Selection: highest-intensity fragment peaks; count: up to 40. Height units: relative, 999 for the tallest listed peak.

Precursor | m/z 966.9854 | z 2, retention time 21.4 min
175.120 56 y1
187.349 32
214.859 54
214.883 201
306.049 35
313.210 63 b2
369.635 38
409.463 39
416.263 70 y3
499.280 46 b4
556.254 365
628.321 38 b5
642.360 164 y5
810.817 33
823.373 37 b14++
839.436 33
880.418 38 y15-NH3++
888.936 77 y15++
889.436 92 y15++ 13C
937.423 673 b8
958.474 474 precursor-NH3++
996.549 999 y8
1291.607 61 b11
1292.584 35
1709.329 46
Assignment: RRGEEGHDPKEPEQLR
Confidence: 0.99
Calculated monoisotopic mass: 1931.9562 Da
Error: +0.0 ppm
Bond coverage: 9 of 15
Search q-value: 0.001
Residues the ladder does not order: G3-E4, G6-D8, P9-E11, P12-E13

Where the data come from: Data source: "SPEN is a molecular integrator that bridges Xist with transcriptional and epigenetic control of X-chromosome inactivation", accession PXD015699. The sample is from Mus musculus. Recorded for this sample: material: nuclear extract; extract: GFP-trap immunoprecipitate. Peptides were produced with trypsin as the protease. Fragmentation by HCD; spectra measured on Q Exactive HF-X.